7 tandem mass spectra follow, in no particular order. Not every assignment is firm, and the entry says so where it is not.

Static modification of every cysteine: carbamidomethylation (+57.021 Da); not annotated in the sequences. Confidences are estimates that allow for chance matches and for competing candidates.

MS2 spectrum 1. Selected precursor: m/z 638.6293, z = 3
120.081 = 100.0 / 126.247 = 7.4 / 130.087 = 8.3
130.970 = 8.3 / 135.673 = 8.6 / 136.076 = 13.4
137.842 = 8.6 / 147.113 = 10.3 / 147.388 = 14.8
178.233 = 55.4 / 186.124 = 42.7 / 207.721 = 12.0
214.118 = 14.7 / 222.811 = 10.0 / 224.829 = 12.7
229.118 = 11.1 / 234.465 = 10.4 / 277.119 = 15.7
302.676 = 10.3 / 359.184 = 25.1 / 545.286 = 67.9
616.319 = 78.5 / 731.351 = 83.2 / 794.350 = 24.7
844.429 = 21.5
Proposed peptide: VM(ox)ESPSFFELDAPAW(ox)R (doubtful, 30%); or VM(ox)ESPSFFELDAP(ox)AWR (doubtful, 5%); or another sequence or form (leaning, 65%)
Neutral mass: 1912.866 Da
Interpreted peaks, assuming the first:
120.081 = 100.0 = F immonium / 126.247 = 7.4 = ? / 130.087 = 8.3 = ?
130.970 = 8.3 = ? / 135.673 = 8.6 = ? / 136.076 = 13.4 = ?
137.842 = 8.6 = ? / 147.113 = 10.3 = ? / 147.388 = 14.8 = ?
178.233 = 55.4 = ? / 186.124 = 42.7 = ? / 207.721 = 12.0 = ?
214.118 = 14.7 = ? / 222.811 = 10.0 = ? / 224.829 = 12.7 = ?
229.118 = 11.1 = internal LD / 234.465 = 10.4 = ? / 277.119 = 15.7 = internal FE
302.676 = 10.3 = ? / 359.184 = 25.1 = y2-H2O / 545.286 = 67.9 = y4
616.319 = 78.5 = y5 / 731.351 = 83.2 = y6 / 794.350 = 24.7 = b7
844.429 = 21.5 = y7

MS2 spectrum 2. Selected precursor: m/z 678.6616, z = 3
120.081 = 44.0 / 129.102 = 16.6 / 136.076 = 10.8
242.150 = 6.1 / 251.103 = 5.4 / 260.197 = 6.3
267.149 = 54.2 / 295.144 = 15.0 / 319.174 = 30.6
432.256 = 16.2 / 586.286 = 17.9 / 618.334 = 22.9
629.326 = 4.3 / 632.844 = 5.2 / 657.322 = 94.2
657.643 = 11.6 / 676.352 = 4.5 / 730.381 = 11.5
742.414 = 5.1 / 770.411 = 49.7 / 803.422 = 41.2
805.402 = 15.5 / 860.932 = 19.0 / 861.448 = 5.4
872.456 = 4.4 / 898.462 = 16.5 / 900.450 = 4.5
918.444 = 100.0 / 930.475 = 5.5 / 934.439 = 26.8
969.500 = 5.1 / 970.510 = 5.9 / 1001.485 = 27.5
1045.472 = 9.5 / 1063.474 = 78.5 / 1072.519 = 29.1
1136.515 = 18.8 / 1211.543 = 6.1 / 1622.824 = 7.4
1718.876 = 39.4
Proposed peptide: KADAEAAIQAM(ox)N(deam)GQWLGSR (fairly confident, 90%)
Monoisotopic mass: 2032.9636 Da | Error: -0.3 ppm | Bonds covered: 10 of 18 | Neutral mass: 2032.963 Da | Order not shown by the fragments: K1-A6, G13-Q14, G17-R19
Interpreted peaks:
120.081 = 44.0 = ? / 129.102 = 16.6 = ? / 136.076 = 10.8 = ?
242.150 = 6.1 = internal IQ / 251.103 = 5.4 = ? / 260.197 = 6.3 = ?
267.149 = 54.2 = ? / 295.144 = 15.0 = ? / 319.174 = 30.6 = y3
432.256 = 16.2 = y4 / 586.286 = 17.9 = b6 / 618.334 = 22.9 = y5
629.326 = 4.3 = a7 / 632.844 = 5.2 = ? / 657.322 = 94.2 = b7
657.643 = 11.6 = ? / 676.352 = 4.5 = ? / 730.381 = 11.5 = ?
742.414 = 5.1 = a8 / 770.411 = 49.7 = b8 / 803.422 = 41.2 = y7
805.402 = 15.5 = ? / 860.932 = 19.0 = ? / 861.448 = 5.4 = ?
872.456 = 4.4 = ? / 898.462 = 16.5 = b9 / 900.450 = 4.5 = ?
918.444 = 100.0 = y8 / 930.475 = 5.5 = ? / 934.439 = 26.8 = ?
969.500 = 5.1 = b10 / 970.510 = 5.9 = b10 iso1 / 1001.485 = 27.5 = y9-CH4SO
1045.472 = 9.5 = ? / 1063.474 = 78.5 = ? / 1072.519 = 29.1 = y10-CH4SO
1136.515 = 18.8 = y10 / 1211.543 = 6.1 = ? / 1622.824 = 7.4 = ?
1718.876 = 39.4 = ?

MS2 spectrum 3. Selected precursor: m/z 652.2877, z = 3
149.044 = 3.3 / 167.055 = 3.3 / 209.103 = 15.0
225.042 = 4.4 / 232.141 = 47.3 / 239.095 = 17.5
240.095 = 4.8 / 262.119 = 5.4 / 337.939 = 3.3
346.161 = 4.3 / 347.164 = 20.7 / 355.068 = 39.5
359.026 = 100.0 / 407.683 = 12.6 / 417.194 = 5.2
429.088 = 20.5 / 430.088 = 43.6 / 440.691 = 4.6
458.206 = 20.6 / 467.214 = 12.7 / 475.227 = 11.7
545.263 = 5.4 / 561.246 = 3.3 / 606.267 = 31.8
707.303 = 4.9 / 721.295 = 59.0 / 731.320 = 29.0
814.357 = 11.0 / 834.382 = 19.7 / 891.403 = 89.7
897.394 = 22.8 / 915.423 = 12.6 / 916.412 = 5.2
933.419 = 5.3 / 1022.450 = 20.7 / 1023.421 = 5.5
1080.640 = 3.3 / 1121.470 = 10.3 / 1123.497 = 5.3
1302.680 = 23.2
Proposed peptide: AHHAQGETTMGLDMQN(deam)GR (confident, 99%)
Monoisotopic mass: 1953.8421 Da | Error: -0.4 ppm | Bonds covered: 14 of 17 | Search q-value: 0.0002 | Neutral mass: 1953.841 Da | Order not shown by the fragments: A1-H2, G6-E7, G17-R18
Interpreted peaks:
149.044 = 3.3 = ? / 167.055 = 3.3 = ? / 209.103 = 15.0 = b2
225.042 = 4.4 = ? / 232.141 = 47.3 = y2 / 239.095 = 17.5 = ?
240.095 = 4.8 = ? / 262.119 = 5.4 = ? / 337.939 = 3.3 = ?
346.161 = 4.3 = b3 / 347.164 = 20.7 = y3 / 355.068 = 39.5 = ?
359.026 = 100.0 = ? / 407.683 = 12.6 = b8-H2O^2 / 417.194 = 5.2 = b4
429.088 = 20.5 = ? / 430.088 = 43.6 = ? / 440.691 = 4.6 = ?
458.206 = 20.6 = y4-NH3 / 467.214 = 12.7 = b9^2 / 475.227 = 11.7 = y4
545.263 = 5.4 = b5 / 561.246 = 3.3 = b11^2 / 606.267 = 31.8 = y5
707.303 = 4.9 = ? / 721.295 = 59.0 = y6 / 731.320 = 29.0 = b7
814.357 = 11.0 = b8-H2O / 834.382 = 19.7 = y7 / 891.403 = 89.7 = y8
897.394 = 22.8 = ? / 915.423 = 12.6 = b9-H2O / 916.412 = 5.2 = ?
933.419 = 5.3 = b9 / 1022.450 = 20.7 = y9 / 1023.421 = 5.5 = ?
1080.640 = 3.3 = ? / 1121.470 = 10.3 = b11 / 1123.497 = 5.3 = y10
1302.680 = 23.2 = ?

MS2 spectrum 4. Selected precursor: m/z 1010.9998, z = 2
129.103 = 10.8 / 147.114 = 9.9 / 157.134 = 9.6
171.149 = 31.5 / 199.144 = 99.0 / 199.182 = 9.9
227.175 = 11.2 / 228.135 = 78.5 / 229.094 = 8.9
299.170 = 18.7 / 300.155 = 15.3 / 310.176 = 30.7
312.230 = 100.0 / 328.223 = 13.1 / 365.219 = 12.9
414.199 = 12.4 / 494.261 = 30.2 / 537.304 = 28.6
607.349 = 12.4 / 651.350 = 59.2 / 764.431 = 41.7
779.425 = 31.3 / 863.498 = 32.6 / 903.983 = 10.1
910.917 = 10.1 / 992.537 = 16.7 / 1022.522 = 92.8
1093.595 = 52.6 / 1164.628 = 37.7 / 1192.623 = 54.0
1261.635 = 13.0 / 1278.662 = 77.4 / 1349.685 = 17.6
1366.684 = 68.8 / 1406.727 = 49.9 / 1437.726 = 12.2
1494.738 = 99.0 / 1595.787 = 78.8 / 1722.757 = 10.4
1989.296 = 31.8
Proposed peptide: (carb)-ALADNSGANATEVINNIYK (leaning, 75%); or another sequence or form (doubtful, 25%)
Neutral mass: 2019.985 Da
Interpreted peaks:
129.103 = 10.8 = y1-H2O / 147.114 = 9.9 = y1 / 157.134 = 9.6 = ?
171.149 = 31.5 = ? / 199.144 = 99.0 = ? / 199.182 = 9.9 = ?
227.175 = 11.2 = ? / 228.135 = 78.5 = b2 / 229.094 = 8.9 = internal NN
299.170 = 18.7 = b3 / 300.155 = 15.3 = internal LAD / 310.176 = 30.7 = y2
312.230 = 100.0 = ? / 328.223 = 13.1 = ? / 365.219 = 12.9 = ?
414.199 = 12.4 = b4 / 494.261 = 30.2 = ? / 537.304 = 28.6 = y4
607.349 = 12.4 = ? / 651.350 = 59.2 = y5 / 764.431 = 41.7 = y6
779.425 = 31.3 = ? / 863.498 = 32.6 = y7 / 903.983 = 10.1 = ?
910.917 = 10.1 = ? / 992.537 = 16.7 = y8 / 1022.522 = 92.8 = ?
1093.595 = 52.6 = y9 / 1164.628 = 37.7 = y10 / 1192.623 = 54.0 = ?
1261.635 = 13.0 = y11-NH3 / 1278.662 = 77.4 = y11 / 1349.685 = 17.6 = ?
1366.684 = 68.8 = ? / 1406.727 = 49.9 = y13 / 1437.726 = 12.2 = ?
1494.738 = 99.0 = ? / 1595.787 = 78.8 = ? / 1722.757 = 10.4 = ?
1989.296 = 31.8 = ?

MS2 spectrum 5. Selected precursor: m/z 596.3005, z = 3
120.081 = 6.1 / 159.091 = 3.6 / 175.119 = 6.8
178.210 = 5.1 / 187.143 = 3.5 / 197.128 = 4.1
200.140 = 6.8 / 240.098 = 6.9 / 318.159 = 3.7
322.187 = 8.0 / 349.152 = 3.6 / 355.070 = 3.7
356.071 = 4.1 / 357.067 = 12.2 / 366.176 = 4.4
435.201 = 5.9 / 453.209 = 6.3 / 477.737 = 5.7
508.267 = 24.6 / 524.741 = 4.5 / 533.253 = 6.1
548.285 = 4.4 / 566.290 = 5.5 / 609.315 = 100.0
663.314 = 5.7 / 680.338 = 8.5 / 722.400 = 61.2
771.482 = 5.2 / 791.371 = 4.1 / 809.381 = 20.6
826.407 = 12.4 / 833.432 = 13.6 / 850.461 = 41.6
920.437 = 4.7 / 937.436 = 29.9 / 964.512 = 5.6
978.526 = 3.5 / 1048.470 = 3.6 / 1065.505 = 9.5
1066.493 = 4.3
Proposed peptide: LN(deam)HSLNEQQITWFR (fairly confident, 95%)
Monoisotopic mass: 1785.8798 Da | Error: -0.1 ppm | Bonds covered: 11 of 13 | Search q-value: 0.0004 | Protein's organism: Trichoplusia ni | Neutral mass: 1785.880 Da | Order not shown by the fragments: L1-H3
Interpreted peaks:
120.081 = 6.1 = F immonium / 159.091 = 3.6 = W immonium / 175.119 = 6.8 = y1
178.210 = 5.1 = ? / 187.143 = 3.5 = ? / 197.128 = 4.1 = ?
200.140 = 6.8 = ? / 240.098 = 6.9 = ? / 318.159 = 3.7 = ?
322.187 = 8.0 = y2 / 349.152 = 3.6 = b3-NH3 / 355.070 = 3.7 = ?
356.071 = 4.1 = ? / 357.067 = 12.2 = ? / 366.176 = 4.4 = b3
435.201 = 5.9 = b4-H2O / 453.209 = 6.3 = b4 / 477.737 = 5.7 = ?
508.267 = 24.6 = y3 / 524.741 = 4.5 = b9-NH3^2 / 533.253 = 6.1 = b9^2
548.285 = 4.4 = b5-H2O / 566.290 = 5.5 = b5 / 609.315 = 100.0 = y4
663.314 = 5.7 = b6-NH3 / 680.338 = 8.5 = b6 / 722.400 = 61.2 = y5
771.482 = 5.2 = ? / 791.371 = 4.1 = b7-H2O / 809.381 = 20.6 = b7
826.407 = 12.4 = ? / 833.432 = 13.6 = y6-NH3 / 850.461 = 41.6 = y6
920.437 = 4.7 = ? / 937.436 = 29.9 = b8 / 964.512 = 5.6 = ?
978.526 = 3.5 = y7 / 1048.470 = 3.6 = b9-NH3 / 1065.505 = 9.5 = b9
1066.493 = 4.3 = ?

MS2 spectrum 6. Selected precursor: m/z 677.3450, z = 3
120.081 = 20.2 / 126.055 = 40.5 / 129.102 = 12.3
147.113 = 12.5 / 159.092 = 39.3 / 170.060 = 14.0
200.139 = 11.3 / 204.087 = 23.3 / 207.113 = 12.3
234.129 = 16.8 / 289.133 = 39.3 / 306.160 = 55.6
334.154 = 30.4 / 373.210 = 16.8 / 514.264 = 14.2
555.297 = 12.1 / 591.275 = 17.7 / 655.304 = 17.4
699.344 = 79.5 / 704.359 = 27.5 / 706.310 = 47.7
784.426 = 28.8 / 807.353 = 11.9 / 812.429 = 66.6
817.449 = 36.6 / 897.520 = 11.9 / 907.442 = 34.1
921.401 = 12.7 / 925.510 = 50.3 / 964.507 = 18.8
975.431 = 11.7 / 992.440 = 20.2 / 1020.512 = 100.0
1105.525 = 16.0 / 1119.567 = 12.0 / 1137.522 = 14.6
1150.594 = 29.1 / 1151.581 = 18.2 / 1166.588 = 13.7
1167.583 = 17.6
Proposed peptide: RIEN(deam)ANILIANTPMDTDK (tentative, 45%); or RLEN(deam)ANILIANTPMDTDK (tentative, 45%)
Neutral mass: 2029.013 Da
Interpreted peaks, assuming the first:
120.081 = 20.2 = ? / 126.055 = 40.5 = ? / 129.102 = 12.3 = y1-H2O
147.113 = 12.5 = y1 / 159.092 = 39.3 = ? / 170.060 = 14.0 = ?
200.139 = 11.3 = ? / 204.087 = 23.3 = ? / 207.113 = 12.3 = ?
234.129 = 16.8 = ? / 289.133 = 39.3 = ? / 306.160 = 55.6 = ?
334.154 = 30.4 = ? / 373.210 = 16.8 = ? / 514.264 = 14.2 = b4
555.297 = 12.1 = ? / 591.275 = 17.7 = ? / 655.304 = 17.4 = ?
699.344 = 79.5 = b6 / 704.359 = 27.5 = ? / 706.310 = 47.7 = y6
784.426 = 28.8 = ? / 807.353 = 11.9 = y7 / 812.429 = 66.6 = b7
817.449 = 36.6 = ? / 897.520 = 11.9 = a8 / 907.442 = 34.1 = ?
921.401 = 12.7 = y8 / 925.510 = 50.3 = b8 / 964.507 = 18.8 = ?
975.431 = 11.7 = ? / 992.440 = 20.2 = y9 / 1020.512 = 100.0 = ?
1105.525 = 16.0 = y10 / 1119.567 = 12.0 = ? / 1137.522 = 14.6 = ?
1150.594 = 29.1 = ? / 1151.581 = 18.2 = ? / 1166.588 = 13.7 = ?
1167.583 = 17.6 = ?

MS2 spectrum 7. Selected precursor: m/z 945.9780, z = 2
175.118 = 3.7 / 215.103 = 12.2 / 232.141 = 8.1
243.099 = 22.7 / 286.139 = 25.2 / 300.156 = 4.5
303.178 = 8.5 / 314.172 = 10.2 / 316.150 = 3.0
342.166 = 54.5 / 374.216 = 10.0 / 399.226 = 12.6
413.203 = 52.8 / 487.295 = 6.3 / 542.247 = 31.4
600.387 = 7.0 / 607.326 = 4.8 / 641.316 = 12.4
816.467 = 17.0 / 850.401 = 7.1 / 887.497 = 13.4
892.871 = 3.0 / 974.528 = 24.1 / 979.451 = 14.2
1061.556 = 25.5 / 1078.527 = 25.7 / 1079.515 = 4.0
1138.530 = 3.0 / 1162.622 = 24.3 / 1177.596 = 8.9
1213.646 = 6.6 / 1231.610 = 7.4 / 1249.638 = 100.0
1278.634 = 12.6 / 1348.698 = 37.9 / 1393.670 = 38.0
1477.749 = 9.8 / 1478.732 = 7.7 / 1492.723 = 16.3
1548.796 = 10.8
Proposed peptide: DVALVDTVVEQDTLW(diox)R (fairly confident, 85%); or another sequence or form (doubtful, 15%)
Monoisotopic mass: 1889.9371 Da | Error: +2.3 ppm | Bonds covered: 11 of 15 | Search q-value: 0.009 | Neutral mass: 1889.941 Da | Order not shown by the fragments: D1-V2, Q11-D12, T13-W15
Interpreted peaks:
175.118 = 3.7 = y1 / 215.103 = 12.2 = b2 / 232.141 = 8.1 = ?
243.099 = 22.7 = ? / 286.139 = 25.2 = b3 / 300.156 = 4.5 = ?
303.178 = 8.5 = ? / 314.172 = 10.2 = ? / 316.150 = 3.0 = internal VDT
342.166 = 54.5 = ? / 374.216 = 10.0 = ? / 399.226 = 12.6 = b4
413.203 = 52.8 = ? / 487.295 = 6.3 = ? / 542.247 = 31.4 = ?
600.387 = 7.0 = ? / 607.326 = 4.8 = y4 / 641.316 = 12.4 = ?
816.467 = 17.0 = ? / 850.401 = 7.1 = y6 / 887.497 = 13.4 = ?
892.871 = 3.0 = ? / 974.528 = 24.1 = ? / 979.451 = 14.2 = y7
1061.556 = 25.5 = ? / 1078.527 = 25.7 = y8 / 1079.515 = 4.0 = ?
1138.530 = 3.0 = ? / 1162.622 = 24.3 = ? / 1177.596 = 8.9 = y9
1213.646 = 6.6 = ? / 1231.610 = 7.4 = ? / 1249.638 = 100.0 = ?
1278.634 = 12.6 = y10 / 1348.698 = 37.9 = ? / 1393.670 = 38.0 = y11
1477.749 = 9.8 = ? / 1478.732 = 7.7 = ? / 1492.723 = 16.3 = y12
1548.796 = 10.8 = ?

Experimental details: The study's record names Spodoptera frugiperda and Trichoplusia ni. The digestion used trypsin. The software merged each recognised isotope cluster into one peak at charge 1.